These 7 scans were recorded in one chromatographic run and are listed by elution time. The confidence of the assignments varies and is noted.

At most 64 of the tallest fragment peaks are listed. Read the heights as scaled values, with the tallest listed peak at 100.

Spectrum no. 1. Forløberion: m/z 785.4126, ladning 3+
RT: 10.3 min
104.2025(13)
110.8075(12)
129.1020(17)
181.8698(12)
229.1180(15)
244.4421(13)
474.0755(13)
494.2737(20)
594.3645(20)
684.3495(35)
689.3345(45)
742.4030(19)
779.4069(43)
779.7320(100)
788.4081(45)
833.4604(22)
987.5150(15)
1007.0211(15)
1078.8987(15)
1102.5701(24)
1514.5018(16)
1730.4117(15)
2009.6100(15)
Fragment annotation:
y10^2+ 494.27
b12^2+ 684.35
y7 689.33
y21^3+ 742.40
precursor-H2O^3+ 779.41
precursor-NH3^3+ 779.73
y8 788.41
b15^2+ 833.46
y10 987.52
y11 1102.57
Hits:
- EGRPIKIENNTDAKVNGSANAR: 0.60
- none of these: 0.40

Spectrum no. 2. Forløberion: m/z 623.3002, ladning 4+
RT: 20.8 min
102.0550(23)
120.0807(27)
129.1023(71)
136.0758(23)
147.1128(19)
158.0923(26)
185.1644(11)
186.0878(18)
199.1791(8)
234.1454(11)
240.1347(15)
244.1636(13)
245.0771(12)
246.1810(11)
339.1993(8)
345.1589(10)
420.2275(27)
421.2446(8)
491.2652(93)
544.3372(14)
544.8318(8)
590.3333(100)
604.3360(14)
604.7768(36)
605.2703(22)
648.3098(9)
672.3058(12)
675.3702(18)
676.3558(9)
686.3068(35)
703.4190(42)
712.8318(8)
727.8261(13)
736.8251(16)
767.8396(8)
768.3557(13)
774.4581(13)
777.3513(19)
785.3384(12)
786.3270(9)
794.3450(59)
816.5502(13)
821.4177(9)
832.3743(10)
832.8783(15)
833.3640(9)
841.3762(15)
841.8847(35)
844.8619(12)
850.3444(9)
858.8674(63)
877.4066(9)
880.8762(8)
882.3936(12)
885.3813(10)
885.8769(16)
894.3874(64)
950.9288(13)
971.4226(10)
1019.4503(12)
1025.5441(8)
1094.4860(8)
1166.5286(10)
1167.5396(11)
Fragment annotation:
immonium E 102.06
y1-H2O 129.10
immonium Y 136.08
y1 147.11
DE internal 245.08
y2 246.18
VAC[+71.0371] internal 345.16
y3 420.23
y4 491.27
y5 590.33
b10^2+ 604.78
b11^2+ 686.31
y6 703.42
b12-H2O^2+ 727.83
b12^2+ 736.83
y7 774.46
b13-H2O^2+ 785.34
b13^2+ 794.35
b14^2+ 858.87
b15-H2O^2+ 885.38
b15-NH3^2+ 885.88
b15^2+ 894.39
b16^2+ 950.93
Hits:
- GKYEEHHNVNYTDEALVAC[+71.0371]VK: 0.90
Protein's organism: Cellulophaga lytica

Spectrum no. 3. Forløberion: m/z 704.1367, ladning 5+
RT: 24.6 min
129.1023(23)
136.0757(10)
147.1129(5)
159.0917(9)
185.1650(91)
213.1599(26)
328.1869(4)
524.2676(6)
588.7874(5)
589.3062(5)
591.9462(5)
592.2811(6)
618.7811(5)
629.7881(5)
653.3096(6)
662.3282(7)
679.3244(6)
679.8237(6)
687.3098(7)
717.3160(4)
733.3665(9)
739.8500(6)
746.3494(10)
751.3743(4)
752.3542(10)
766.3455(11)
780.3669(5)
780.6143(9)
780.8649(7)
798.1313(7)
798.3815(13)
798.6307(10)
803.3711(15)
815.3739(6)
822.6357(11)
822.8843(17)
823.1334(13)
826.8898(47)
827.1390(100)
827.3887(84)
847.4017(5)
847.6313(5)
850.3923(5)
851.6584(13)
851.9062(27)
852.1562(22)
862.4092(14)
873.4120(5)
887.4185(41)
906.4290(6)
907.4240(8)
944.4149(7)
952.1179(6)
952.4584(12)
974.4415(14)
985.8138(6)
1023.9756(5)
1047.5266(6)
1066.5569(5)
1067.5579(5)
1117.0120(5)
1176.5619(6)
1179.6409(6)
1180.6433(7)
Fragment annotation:
y1-H2O 129.10
immonium Y 136.08
y1 147.11
immonium W 159.09
a2 185.17
b2 213.16
b3 328.19
y10^2+ 524.27
y11^2+ 588.79
y16^3+ 591.95
y16^3+ isotope 592.28
y12^2+ 653.31
y6 662.33
y7 733.37
y13^2+ 746.35
y14^2+ 803.37
y8 862.41
y23^3+ 873.41
y16^2+ 887.42
y24^3+ 906.43
y25^3+ 952.12
b25^3+ 952.46
y17^2+ 974.44
y18^2+ 1023.98
y10 1047.53
y20^2+ 1117.01
y11 1176.56
Hits:
- LVDAYTHVQEKGEVC[+71.0371]PANWEEGKEAMQANAK: 0.90
Protein's organism: Cellulophaga lytica

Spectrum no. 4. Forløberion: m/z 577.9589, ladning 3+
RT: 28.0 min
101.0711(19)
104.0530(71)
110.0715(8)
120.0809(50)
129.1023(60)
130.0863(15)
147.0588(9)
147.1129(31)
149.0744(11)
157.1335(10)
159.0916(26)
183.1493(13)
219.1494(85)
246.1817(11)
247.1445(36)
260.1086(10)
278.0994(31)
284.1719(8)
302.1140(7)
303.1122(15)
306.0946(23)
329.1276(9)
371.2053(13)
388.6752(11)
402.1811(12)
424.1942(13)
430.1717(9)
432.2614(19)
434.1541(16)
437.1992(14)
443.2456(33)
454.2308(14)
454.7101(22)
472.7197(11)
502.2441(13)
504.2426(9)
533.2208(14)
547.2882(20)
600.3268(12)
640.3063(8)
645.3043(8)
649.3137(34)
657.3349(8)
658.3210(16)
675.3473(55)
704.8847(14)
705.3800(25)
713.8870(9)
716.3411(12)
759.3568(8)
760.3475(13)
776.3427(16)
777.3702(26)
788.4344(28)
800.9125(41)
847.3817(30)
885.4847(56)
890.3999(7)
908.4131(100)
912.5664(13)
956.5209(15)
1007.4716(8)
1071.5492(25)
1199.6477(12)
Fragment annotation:
immonium Q 101.07
immonium M 104.05
y1-H2O 129.10
y1-NH3 130.09
y1 147.11
immonium W 159.09
y2 246.18
a2 278.10
DW internal 302.11
C[+71.0371]Q internal 303.11
b2 306.09
b6^2+ 388.68
C[+71.0371]QV internal 402.18
b7^2+ 424.19
QDW internal 430.17
y3 432.26
b3 434.15
y7^2+ 443.25
PIQD internal 454.23
b8^2+ 472.72
b4 533.22
y4 547.29
y10^2+ 600.33
PIQDW internal 640.31
y5-H2O 657.33
y5-NH3 658.32
y5 675.35
y12-H2O^2+ 704.88
y12-NH3^2+ 705.38
y12^2+ 713.89
b6 776.34
y6 788.43
y13^2+ 800.91
b7 847.38
y7 885.48
y8 956.52
y9 1071.55
y10 1199.65
Hits:
- MC[+71.0371]QVKDAPIQDWVK: 0.90
Protein's organism: Cellulophaga lytica

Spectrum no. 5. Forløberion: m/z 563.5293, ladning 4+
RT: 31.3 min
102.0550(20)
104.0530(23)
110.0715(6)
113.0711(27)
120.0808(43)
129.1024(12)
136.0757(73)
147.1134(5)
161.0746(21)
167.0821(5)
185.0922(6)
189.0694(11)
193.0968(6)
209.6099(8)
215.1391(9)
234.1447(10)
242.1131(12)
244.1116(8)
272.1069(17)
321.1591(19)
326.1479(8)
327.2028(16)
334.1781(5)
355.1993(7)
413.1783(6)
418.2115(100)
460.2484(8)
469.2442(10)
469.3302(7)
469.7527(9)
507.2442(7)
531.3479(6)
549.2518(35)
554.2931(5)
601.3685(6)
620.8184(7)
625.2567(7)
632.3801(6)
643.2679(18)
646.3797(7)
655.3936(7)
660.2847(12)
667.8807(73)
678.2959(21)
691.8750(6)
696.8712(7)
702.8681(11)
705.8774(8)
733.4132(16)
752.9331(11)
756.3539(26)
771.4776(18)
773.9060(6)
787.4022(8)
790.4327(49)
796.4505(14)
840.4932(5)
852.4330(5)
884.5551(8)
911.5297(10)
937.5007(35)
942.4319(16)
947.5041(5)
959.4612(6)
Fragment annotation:
immonium E 102.06
immonium M 104.05
immonium H 110.07
y1-H2O 129.10
immonium Y 136.08
y1 147.11
y3^2+ 209.61
PC[+71.0371]-CO internal 244.11
PC[+71.0371] internal 272.11
y2 321.16
b3 326.15
LGY internal 334.18
b4 413.18
y3 418.21
y4 549.25
b11^2+ 620.82
b6-H2O 625.26
b6 643.27
y5-H2O 660.28
y5 678.30
b13-H2O^2+ 696.87
b13^2+ 705.88
b7 756.35
b14^2+ 787.40
b8 942.43
Hits:
- TSHSTEIWKLGLGYEMPC[+71.0371]K: 0.90
Protein's organism: Cellulophaga lytica

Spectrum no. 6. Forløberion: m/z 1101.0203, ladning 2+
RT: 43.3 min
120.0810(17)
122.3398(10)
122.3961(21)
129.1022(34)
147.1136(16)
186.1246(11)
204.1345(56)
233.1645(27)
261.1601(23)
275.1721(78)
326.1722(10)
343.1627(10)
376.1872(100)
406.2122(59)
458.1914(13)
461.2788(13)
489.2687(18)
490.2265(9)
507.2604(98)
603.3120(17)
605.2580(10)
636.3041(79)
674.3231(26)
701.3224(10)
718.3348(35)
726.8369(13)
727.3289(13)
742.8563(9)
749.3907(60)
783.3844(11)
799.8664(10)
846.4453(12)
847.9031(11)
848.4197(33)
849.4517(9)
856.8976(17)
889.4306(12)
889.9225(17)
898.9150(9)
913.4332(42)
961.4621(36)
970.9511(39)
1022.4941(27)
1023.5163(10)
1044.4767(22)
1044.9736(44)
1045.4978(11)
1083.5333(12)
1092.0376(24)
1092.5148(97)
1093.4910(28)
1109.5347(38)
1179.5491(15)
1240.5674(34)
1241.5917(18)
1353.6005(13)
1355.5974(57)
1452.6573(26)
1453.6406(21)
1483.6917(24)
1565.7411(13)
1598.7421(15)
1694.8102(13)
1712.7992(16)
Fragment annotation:
immonium F 120.08
y1-H2O 129.10
y1 147.11
y2-H2O 186.12
y2 204.13
a2 233.16
b2 261.16
y3 275.17
DLN internal 343.16
b3 376.19
y4 406.21
DLND internal 458.19
a4 461.28
b4 489.27
y5-NH3 490.23
y5 507.26
b5 603.31
y6 636.30
b6-NH3 701.32
b6 718.33
b12^2+ 726.84
y7 749.39
b13^2+ 783.38
y14^2+ 799.87
b7 846.45
b14^2+ 847.90
y15^2+ 856.90
y16^2+ 913.43
b8 961.46
y17^2+ 970.95
y9 1022.49
y18^2+ 1044.48
y18^2+ isotope 1044.97
b9 1092.51
y10 1109.53
b10 1179.55
y11 1240.57
b11 1353.60
y12 1355.60
b12 1452.66
y13 1483.69
b13 1565.74
y14 1598.74
b14 1694.81
y15 1712.80
Hits:
- IFDLNDKDMSC[+71.0371]VIETMAGK: 0.90
Protein's organism: Cellulophaga lytica

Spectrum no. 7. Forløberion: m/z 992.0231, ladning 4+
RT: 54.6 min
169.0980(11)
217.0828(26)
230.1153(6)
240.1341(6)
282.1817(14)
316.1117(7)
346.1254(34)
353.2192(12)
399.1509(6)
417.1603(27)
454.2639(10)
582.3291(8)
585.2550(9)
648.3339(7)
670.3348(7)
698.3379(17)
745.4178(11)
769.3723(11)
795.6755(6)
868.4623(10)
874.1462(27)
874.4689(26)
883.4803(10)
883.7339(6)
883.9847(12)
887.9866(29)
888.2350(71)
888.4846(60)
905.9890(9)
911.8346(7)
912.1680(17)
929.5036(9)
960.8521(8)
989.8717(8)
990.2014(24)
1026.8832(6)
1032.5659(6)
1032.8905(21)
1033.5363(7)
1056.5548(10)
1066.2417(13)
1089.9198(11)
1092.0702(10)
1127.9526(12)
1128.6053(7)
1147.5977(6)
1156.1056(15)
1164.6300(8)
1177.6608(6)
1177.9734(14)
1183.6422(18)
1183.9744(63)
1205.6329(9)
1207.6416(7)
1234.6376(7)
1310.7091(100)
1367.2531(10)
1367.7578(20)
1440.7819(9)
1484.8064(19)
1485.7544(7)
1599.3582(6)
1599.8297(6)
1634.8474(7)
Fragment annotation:
AP internal 169.10
b2 217.08
TQ internal 230.12
APA internal 240.13
PAL internal 282.18
b3 346.13
APAL internal 353.22
b4-H2O 399.15
b4 417.16
PALAT internal 454.26
PALATQ internal 582.33
b6 585.26
b7 698.34
y7 745.42
b8 769.37
y16^2+ 868.46
y24^3+ 874.15
y25^3+ 911.83
y25^3+ isotope 912.17
y26^3+ 960.85
y27^3+ 989.87
y27^3+ isotope 990.20
y28^3+ 1032.57
y19^2+ 1056.55
y29^3+ 1066.24
y30^3+ 1089.92
y20^2+ 1092.07
y21-NH3^2+ 1147.60
y21^2+ 1156.11
y33^3+ 1183.64
y33^3+ isotope 1183.97
y22^2+ 1205.63
b23-H2O^2+ 1207.64
y11 1234.64
y24^2+ 1310.71
y25^2+ 1367.25
y25^2+ isotope 1367.76
y26^2+ 1440.78
y15 1634.85
Hits:
- TDEAPALATQSFLPIVQAFTKTTGIEMETKDISLAAR: 0.99
PTMs: none
Elemental formula: C175H286N44O58S
Explained intensity: 63%
Protein's organism: Cellulophaga lytica
Order not shown by the fragments: T1-D2, P5-A6, P14-I15, F19-K21, T23-E26, M27-K30, D31-R37

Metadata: The study's record names Cellulophaga lytica and Pseudosulfitobacter pseudonitzschiae. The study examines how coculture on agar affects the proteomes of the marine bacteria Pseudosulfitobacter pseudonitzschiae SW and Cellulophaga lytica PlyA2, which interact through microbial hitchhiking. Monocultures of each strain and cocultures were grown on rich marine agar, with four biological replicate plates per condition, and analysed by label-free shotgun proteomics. Experimental condition: material: cells from agar colonies; medium: RMAR agar (1.2% agar). Digestion protease: trypsin. Note that the data were acquired on Orbitrap Exploris 480 with HCD fragmentation.